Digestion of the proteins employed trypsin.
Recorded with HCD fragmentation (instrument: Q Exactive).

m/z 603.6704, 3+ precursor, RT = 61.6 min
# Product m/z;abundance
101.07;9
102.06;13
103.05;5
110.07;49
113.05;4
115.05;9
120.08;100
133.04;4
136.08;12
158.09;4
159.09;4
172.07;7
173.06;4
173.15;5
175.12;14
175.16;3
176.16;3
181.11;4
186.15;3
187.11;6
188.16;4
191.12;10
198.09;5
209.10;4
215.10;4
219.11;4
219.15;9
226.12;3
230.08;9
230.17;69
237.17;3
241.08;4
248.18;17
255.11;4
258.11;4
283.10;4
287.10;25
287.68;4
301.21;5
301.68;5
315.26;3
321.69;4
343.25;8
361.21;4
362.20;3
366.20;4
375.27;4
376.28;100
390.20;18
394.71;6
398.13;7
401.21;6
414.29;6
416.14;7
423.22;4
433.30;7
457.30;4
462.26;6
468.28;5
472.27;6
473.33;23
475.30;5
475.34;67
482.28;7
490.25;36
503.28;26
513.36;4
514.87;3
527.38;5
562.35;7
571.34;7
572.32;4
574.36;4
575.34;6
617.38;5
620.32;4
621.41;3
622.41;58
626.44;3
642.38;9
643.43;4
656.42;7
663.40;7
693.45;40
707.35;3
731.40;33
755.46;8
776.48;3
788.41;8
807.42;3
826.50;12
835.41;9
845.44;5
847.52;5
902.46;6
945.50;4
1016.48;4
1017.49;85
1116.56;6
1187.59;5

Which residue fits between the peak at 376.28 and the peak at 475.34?
For a gap of 99.06, the match is valine (V), with residue mass 99.07.

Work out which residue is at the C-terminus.
It is lysine (K).

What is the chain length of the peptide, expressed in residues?
13 amino acid residues.

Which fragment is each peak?
y1 +K(tmt) = 376.28; y2 +V = 475.34; y3 +F = 622.41; y4 +A = 693.45; b1 +(tmt)-C(cam) = 390.20; b2 +L = 503.28; b4 +VE = 731.40; b5 +G = 788.41; b6 +G = 845.44; b7 +G = 902.46; b8 +D = 1017.49; b9 +V = 1116.56; b10 +A = 1187.59; a1 = 362.20; a2 = 475.30; a3 = 574.36; internal GG = 115.05; internal GGG = 172.07; internal GD = 173.06; internal DV-CO = 187.11; internal AF-CO = 191.12; internal DV = 215.10; internal AF = 219.11; internal GGD = 230.08; internal GGGD = 287.10; immonium E = 102.06; immonium F = 120.08; immonium C(cam) = 133.04; cleaved tag = 230.17

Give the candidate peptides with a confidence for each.
- (tmt)-C(cam)LVEGGGDVAFVK(tmt) (prob. 99%)

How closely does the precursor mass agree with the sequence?
The computed m/z is 603.6709; the error is therefore -0.8 ppm.

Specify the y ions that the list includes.
y1, y2, y3 and y4.

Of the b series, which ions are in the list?
b1, b2, b4, b5, b6, b7, b8, b9 and b10.

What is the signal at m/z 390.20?
It is b1 at m/z 390.20: the first residue (C), charge 1+.